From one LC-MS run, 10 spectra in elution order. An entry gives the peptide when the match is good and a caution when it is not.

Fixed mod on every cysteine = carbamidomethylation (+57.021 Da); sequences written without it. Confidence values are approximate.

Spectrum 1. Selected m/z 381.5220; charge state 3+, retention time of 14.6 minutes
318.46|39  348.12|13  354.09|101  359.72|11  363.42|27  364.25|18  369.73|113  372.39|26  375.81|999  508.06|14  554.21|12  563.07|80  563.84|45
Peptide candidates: no peptide assigned
Measured neutral mass: 1141.544 Da

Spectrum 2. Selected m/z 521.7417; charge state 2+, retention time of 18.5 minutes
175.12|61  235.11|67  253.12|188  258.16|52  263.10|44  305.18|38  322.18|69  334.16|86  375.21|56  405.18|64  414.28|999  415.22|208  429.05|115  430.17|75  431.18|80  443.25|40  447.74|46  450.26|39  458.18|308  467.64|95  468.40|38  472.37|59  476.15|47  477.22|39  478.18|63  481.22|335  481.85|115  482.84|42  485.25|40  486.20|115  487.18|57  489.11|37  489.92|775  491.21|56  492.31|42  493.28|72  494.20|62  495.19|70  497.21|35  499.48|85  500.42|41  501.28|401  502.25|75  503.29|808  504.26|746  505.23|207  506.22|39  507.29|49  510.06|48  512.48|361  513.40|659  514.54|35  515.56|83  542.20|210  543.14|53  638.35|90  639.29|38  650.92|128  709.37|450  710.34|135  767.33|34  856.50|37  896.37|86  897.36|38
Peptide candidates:
1. WM[+15.9949]AHPQEK: high, 99%
Modified residues: oxidation on M2
Source protein: Uncharacterized protein YecA (yecA, P0AD05)
Position in protein: 182-189
Measured neutral mass: 1041.469 Da
Fragment matches: 258.16 (y2-18), 334.16 (b2), 405.18 (b3), 429.05 (y7(2+)), 501.28 (y4), 502.25 (y4 13C), 512.48 (p-18(2+)), 542.20 (b4), 543.14 (b4 13C), 638.35 (y5), 639.29 (b5), 709.37 (y6), 710.34 (y6 13C), 767.33 (b6), 856.50 (y7), 896.37 (b7), 897.36 (b7 13C)

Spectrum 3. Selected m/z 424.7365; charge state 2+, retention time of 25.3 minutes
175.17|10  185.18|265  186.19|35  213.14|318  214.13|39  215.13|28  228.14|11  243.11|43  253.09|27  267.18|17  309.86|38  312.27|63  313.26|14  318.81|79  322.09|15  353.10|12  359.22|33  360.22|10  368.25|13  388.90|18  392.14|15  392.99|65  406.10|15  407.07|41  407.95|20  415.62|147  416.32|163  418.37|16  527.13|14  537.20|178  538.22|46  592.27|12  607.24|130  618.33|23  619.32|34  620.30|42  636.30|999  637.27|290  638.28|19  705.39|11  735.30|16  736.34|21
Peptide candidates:
1. LVVNTM[+15.9949]R: high, 99%
Modified residues: oxidation on M6
Source protein: Chaperonin GroEL (groEL, P0A6F7)
Position in protein: 262-268
Measured neutral mass: 847.458 Da
Fragment matches: 185.18 (a2), 213.14 (b2), 312.27 (b3), 318.81 (y5(2+)), 415.62 (p-18(2+)), 537.20 (y4), 538.22 (y4 13C), 618.33 (y5-18), 619.32 (y5-17), 636.30 (y5), 637.27 (y5 13C)

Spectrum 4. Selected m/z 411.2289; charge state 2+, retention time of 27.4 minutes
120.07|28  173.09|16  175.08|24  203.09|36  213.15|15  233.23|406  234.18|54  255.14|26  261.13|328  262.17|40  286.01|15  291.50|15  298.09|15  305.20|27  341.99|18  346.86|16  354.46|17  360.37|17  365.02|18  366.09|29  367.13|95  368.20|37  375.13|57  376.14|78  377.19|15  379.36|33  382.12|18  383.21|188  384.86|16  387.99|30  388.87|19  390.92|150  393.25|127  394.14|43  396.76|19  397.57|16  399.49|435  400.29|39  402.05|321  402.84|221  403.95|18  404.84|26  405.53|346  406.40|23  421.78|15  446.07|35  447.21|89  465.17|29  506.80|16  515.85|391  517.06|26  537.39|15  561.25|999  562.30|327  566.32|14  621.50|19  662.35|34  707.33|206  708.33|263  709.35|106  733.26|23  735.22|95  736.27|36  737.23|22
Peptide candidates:
1. IFNAATGK: fairly high, 95%
Modified residues: none
Source protein: Large ribosomal subunit protein uL24 (rplX, P60625)
Position in protein: 72-79
Measured neutral mass: 820.443 Da
Fragment matches: 120.07 (imm F), 233.23 (a2), 261.13 (b2), 305.20 (y3), 375.13 (b3), 376.14 (y4), 377.19 (y4 13C), 402.05 (p-18(2+)), 446.07 (b4), 447.21 (y5), 561.25 (y6), 562.30 (y6 13C), 708.33 (y7), 709.35 (y7 13C)

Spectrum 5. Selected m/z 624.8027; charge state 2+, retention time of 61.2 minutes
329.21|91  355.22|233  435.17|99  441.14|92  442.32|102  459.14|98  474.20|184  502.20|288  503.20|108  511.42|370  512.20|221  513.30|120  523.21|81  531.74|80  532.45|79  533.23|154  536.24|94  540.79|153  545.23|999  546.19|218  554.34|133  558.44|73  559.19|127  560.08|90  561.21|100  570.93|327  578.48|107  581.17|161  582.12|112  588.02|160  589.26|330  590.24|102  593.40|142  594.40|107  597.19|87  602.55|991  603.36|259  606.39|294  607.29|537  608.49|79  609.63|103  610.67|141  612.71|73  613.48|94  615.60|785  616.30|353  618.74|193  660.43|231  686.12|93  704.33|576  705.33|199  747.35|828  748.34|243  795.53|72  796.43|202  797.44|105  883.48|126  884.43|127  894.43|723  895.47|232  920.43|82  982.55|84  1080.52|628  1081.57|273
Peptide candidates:
1. PAWFSDPTTAR: high, 99%
Modified residues: none
Source protein: Maltose/maltodextrin transport system permease protein MalF (malF, Q7A937)
Position in protein: 359-369
Measured neutral mass: 1247.591 Da
Fragment matches: 329.21 (y3-18), 355.22 (b3), 474.20 (a4), 502.20 (b4), 503.20 (b4 13C), 531.74 (y9-18(2+)), 540.79 (y9(2+)), 545.23 (y5), 546.19 (y5 13C), 589.26 (b5), 590.24 (b5 13C), 615.60 (p-18(2+)), 660.43 (y6), 704.33 (b6), 705.33 (b6 13C), 747.35 (y7), 748.34 (y7 13C), 884.43 (b8-18), 894.43 (y8), 895.47 (y8 13C), 1080.52 (y9), 1081.57 (y9 13C)

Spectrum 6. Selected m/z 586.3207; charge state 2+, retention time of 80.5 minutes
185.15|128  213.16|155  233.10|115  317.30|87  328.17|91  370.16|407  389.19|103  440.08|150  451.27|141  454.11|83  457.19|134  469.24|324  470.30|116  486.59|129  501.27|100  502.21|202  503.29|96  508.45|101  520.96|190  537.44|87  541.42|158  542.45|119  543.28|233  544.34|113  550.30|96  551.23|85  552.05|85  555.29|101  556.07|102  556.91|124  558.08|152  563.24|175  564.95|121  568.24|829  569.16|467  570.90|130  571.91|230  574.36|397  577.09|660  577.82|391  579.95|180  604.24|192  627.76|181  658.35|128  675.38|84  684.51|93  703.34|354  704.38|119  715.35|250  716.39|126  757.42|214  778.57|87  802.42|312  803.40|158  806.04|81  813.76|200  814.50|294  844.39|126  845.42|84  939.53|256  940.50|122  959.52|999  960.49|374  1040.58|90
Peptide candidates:
1. VLDEFVVHTL: high, 99%
Modified residues: none
Source protein: Pyrimidine/purine nucleotide 5'-monophosphate nucleosidase (ppnN, P0ADS0)
Position in protein: 298-307
Measured neutral mass: 1170.627 Da
Fragment matches: 185.15 (a2), 213.16 (b2), 233.10 (y2), 328.17 (b3), 370.16 (y3), 451.27 (y4-18), 457.19 (b4), 469.24 (y4), 470.30 (y4 13C), 550.30 (y5-18), 568.24 (y5), 577.09 (p-18(2+)), 604.24 (b5), 675.38 (a6), 703.34 (b6), 704.38 (b6 13C), 715.35 (y6), 716.39 (y6 13C), 802.42 (b7), 803.40 (b7 13C), 844.39 (y7), 845.42 (y7 13C), 939.53 (b8), 940.50 (b8 13C), 959.52 (y8), 960.49 (y8 13C), 1040.58 (b9)

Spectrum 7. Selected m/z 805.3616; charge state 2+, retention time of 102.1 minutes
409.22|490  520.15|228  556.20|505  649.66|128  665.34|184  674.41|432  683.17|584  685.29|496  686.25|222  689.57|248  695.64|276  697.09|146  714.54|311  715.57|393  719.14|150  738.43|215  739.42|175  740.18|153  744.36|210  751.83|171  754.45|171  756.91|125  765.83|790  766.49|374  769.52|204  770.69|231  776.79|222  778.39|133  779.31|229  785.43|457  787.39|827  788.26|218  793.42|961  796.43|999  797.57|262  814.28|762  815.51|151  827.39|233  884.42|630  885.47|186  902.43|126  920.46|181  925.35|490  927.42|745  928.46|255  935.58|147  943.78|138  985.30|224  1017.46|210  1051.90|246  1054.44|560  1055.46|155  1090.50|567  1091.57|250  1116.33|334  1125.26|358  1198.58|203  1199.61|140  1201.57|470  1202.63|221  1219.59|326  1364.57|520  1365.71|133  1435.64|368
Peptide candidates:
1. DFQEYLEEFYAR: high, 99%
Modified residues: none
Source protein: Chromosome partition protein MukE (mukE, Q8XDG1)
Position in protein: 40-51
Measured neutral mass: 1608.709 Da
Fragment matches: 409.22 (y3), 520.15 (b4), 556.20 (y4), 665.34 (b5-18 or y10-18(2+)), 674.41 (y10(2+)), 683.17 (b5), 685.29 (y5), 686.25 (y5 13C), 778.39 (b6-18), 779.31 (b6-17), 814.28 (y6), 925.35 (b7), 927.42 (y7), 928.46 (y7 13C), 1054.44 (b8), 1055.46 (b8 13C), 1090.50 (y8), 1091.57 (y8 13C), 1201.57 (b9), 1202.63 (b9 13C), 1219.59 (y9), 1364.57 (b10), 1365.71 (b10 13C), 1435.64 (b11)

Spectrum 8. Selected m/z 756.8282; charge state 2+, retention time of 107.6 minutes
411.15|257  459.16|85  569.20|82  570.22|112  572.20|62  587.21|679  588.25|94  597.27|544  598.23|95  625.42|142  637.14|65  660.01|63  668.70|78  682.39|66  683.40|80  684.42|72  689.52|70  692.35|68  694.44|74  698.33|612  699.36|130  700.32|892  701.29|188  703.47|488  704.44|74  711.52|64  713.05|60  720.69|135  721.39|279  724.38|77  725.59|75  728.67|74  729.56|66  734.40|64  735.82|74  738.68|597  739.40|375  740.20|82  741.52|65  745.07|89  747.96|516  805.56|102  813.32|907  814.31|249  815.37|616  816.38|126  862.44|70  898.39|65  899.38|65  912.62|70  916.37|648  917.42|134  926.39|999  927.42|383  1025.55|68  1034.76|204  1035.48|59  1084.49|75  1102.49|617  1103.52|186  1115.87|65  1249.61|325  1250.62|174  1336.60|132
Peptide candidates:
1. QDEDVLDTWFSSA: high, 99%
Modified residues: none
Source protein: Valine--tRNA ligase (valS, Q8XCB3)
Position in protein: 468-480
Measured neutral mass: 1511.642 Da
Fragment matches: 411.15 (y4), 569.20 (b5-18), 570.22 (b5-17), 587.21 (b5), 588.25 (b5 13C), 597.27 (y5), 598.23 (y5 13C), 682.39 (b6-18), 683.40 (b6-17), 698.33 (y6), 699.36 (y6 13C), 700.32 (b6), 701.29 (b6 13C), 747.96 (p-18(2+)), 813.32 (y7), 814.31 (y7 13C), 815.37 (b7), 816.38 (b7 13C), 898.39 (b8-18), 899.38 (b8-17), 916.37 (b8), 917.42 (b8 13C), 926.39 (y8), 927.42 (y8 13C), 1025.55 (y9), 1084.49 (b9-18), 1102.49 (b9), 1103.52 (b9 13C), 1249.61 (b10), 1250.62 (b10 13C), 1336.60 (b11)

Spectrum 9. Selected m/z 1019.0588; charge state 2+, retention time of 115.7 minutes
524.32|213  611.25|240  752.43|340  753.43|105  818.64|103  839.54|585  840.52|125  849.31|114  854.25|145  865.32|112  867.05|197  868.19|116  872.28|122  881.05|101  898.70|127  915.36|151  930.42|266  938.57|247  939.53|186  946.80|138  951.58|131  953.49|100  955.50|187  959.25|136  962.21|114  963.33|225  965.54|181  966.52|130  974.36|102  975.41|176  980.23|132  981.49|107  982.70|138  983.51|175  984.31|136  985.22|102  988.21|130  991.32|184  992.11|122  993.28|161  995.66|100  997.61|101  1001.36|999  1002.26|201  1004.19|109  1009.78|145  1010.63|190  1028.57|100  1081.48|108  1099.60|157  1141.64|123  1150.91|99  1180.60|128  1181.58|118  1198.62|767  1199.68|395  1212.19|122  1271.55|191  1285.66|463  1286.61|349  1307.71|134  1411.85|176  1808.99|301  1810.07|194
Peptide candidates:
1. DATESIINALAVSDPLVVPL: fairly high, 90%
Modified residues: none
Source protein: Prophage bactoprenol glucosyl transferase homolog (yfdH, P77293)
Position in protein: 45-64
Measured neutral mass: 2036.103 Da
Fragment matches: 752.43 (y7), 753.43 (y7 13C), 839.54 (y8), 840.52 (y8 13C), 915.36 (b9), 938.57 (y9), 939.53 (y9 13C), 1028.57 (b10), 1081.48 (b11-18), 1099.60 (b11), 1180.60 (b12-18), 1198.62 (b12), 1199.68 (b12 13C), 1285.66 (b13), 1286.61 (b13 13C), 1307.71 (y13), 1808.99 (b18), 1810.07 (b18 13C)

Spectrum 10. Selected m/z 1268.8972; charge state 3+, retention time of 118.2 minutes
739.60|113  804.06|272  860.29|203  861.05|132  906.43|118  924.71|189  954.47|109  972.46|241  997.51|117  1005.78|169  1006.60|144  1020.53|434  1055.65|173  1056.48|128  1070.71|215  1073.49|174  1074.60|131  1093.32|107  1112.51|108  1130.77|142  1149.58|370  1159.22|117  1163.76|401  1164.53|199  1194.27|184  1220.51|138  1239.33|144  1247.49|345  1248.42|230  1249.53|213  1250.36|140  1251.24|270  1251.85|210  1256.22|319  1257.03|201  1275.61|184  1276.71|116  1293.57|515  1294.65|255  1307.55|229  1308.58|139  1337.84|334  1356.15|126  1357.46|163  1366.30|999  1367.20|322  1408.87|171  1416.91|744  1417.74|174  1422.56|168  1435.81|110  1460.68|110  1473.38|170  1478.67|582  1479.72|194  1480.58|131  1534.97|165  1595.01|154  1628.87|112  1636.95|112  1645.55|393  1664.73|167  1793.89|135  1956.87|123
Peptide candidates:
1. GETQVTDQLTGYGQWEYQIQGNSAENENNSWTR selected as M+1: low, 50%
2. GETQVTDQLTGYGQWEYQIQGN[+0.9840]SAENENNSWTR: very low, 35%
Source protein: Outer membrane porin C (ompC, Q8XE41)
Position in protein: 63-95
Measured neutral mass: 3803.670 Da (M+1 peak)
Fragment matches (top candidate): 804.06 (y14(2+)), 906.43 (y7), 924.71 (y16(2+)), 954.47 (b9-18), 972.46 (b9), 1020.53 (y8), 1070.71 (y18(2+)), 1073.49 (b10), 1074.60 (b10 13C), 1112.51 (b11-18), 1149.58 (y9), 1163.76 (b20(2+) or y19(2+)), 1220.51 (y10), 1256.22 (y21(2+)), 1275.61 (b12-18), 1276.71 (b12-18 13C), 1293.57 (b12), 1294.65 (b12 13C), 1307.55 (y11), 1308.58 (y11 13C), 1337.84 (y22(2+)), 1366.30 (y23(2+)), 1416.91 (y24(2+)), 1460.68 (b14-18 or y13-18), 1473.38 (y25(2+)), 1478.67 (y13 or b14), 1595.01 (y27(2+)), 1645.55 (y28(2+)), 1664.73 (b15), 1793.89 (b16), 1956.87 (b17)

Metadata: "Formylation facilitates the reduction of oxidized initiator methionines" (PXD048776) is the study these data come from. The sample is from Escherichia coli. Sample details: method: C18 nanoLC, Orbitrap Fusion Lumos, positive mode, DDA CID. The digest was prepared with trypsin. Fragmentation was carried out by CID. Expect fragment mass errors of up to 0.5 m/z.